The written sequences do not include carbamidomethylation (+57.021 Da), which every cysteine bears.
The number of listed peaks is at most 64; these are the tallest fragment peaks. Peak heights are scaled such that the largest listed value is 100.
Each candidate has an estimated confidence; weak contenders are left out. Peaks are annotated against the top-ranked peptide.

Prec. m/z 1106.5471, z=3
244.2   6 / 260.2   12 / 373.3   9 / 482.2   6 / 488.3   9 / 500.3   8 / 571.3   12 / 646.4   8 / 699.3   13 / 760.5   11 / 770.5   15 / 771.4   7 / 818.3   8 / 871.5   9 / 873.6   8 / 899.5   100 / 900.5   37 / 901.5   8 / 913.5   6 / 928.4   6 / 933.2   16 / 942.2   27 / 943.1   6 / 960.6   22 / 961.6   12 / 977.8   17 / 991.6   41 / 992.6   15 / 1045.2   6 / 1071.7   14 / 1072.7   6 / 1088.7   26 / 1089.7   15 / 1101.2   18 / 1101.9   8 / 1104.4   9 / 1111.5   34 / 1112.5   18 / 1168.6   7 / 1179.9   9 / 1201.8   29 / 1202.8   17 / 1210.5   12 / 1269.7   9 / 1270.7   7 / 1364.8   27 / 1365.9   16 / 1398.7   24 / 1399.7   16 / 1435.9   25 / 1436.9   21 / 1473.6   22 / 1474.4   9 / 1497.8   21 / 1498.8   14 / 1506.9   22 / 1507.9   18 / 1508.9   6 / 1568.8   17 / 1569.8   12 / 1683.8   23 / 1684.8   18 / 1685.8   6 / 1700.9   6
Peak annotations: 260.2 (y2), 373.3 (y3), 488.3 (y4), 571.3 (b4), 646.4 (y6), 699.3 (b5), 760.5 (y7), 770.5 (b6), 771.4 (b6 isotope), 818.3 (y15^2), 871.5 (a7), 873.6 (y8), 899.5 (b7), 900.5 (b7 isotope), 933.2 (b17-H2O^2), 942.2 (b17^2), 960.6 (y9), 961.6 (y9 isotope), 977.8 (b18^2), 1071.7 (y10-NH3), 1072.7 (y10-NH3 isotope), 1088.7 (y10), 1089.7 (y10 isotope), 1104.4 (y21^2), 1111.5 (b9), 1112.5 (b9 isotope), 1168.6 (b10), 1179.9 (b21^2), 1201.8 (y11), 1202.8 (y11 isotope), 1210.5 (y23^2), 1269.7 (b11), 1364.8 (y12), 1365.9 (y12 isotope), 1398.7 (b12), 1399.7 (b12 isotope), 1435.9 (y13), 1436.9 (y13 isotope), 1473.6 (b27^2), 1497.8 (b13), 1498.8 (b13 isotope), 1506.9 (y14), 1507.9 (y14 isotope), 1568.8 (b14), 1569.8 (b14 isotope), 1683.8 (b15), 1684.8 (b15 isotope)
Ranking:
1. [Formyl]-QREEQAEPDGTEVADKAAYLQSLNSADLLK, 90%
Molecular formula: C140H225N39O54
Matched intensity: 84%
Bond coverage: 23 of 29
Measured neutral mass: 3316.619 Da

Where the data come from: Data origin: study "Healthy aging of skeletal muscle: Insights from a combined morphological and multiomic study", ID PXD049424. organism=Homo sapiens. Sample details: material: skeletal muscle biopsy; clinical group: healthy (no neuromuscular disorder); extract: whole tissue protein lysate, tryptic digest. Digestion was done with trypsin. Note that the data were acquired on Orbitrap Fusion Lumos with HCD fragmentation. Fragment tolerance: 0.5 m/z.